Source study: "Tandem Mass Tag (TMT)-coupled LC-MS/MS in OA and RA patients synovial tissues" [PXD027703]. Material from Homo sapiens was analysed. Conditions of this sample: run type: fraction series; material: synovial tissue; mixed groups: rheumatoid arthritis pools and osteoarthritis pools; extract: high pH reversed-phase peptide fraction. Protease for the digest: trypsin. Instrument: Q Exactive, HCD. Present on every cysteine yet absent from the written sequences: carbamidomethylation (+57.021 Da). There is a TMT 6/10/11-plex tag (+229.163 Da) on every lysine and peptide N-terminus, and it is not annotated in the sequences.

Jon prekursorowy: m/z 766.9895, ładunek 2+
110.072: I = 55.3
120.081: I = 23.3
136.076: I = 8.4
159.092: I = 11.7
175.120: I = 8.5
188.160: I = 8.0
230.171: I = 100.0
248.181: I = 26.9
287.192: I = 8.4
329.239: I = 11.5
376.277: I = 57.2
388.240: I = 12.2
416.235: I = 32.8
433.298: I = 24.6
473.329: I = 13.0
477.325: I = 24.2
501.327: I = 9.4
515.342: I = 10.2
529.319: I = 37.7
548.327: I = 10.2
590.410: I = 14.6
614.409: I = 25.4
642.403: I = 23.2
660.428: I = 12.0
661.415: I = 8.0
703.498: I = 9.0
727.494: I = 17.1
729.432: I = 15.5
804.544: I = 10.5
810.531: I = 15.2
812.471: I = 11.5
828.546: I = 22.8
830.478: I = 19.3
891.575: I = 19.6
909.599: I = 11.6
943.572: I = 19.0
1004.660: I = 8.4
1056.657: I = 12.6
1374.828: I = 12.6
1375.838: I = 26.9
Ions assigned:
y1 +K	376.28
y2 +T	477.33
y3 +L	590.41
y4 +L	703.50
y5 +T	804.54
y6 +S	891.58
y7 +L	1004.66
b1 +G	287.19
b2 +E	416.24
b3 +L	529.32
b4 +L	642.40
b5 +S	729.43
b6 +T	830.48
b7 +L	943.57
b8 +L	1056.66
b6-H2O	812.47
a2	388.24
a3	501.33
a4	614.41
whole tag	230.17
Interpretation: GELLSTLLTK - almost certain
Modified residues: only the fixed ones
Elemental formula: C64[13C]8H127N13[15N]2O20
Calculated monoisotopic mass: 1531.9591 Da
Cleavages seen: 9 of 9
From protein: Nesprin-1 (SYNE1, Q8NF91)
Position in protein: 3128-3137
Protein's organism: Homo sapiens
Neutral mass: 1531.964 Da
Residues whose order the peaks leave open: none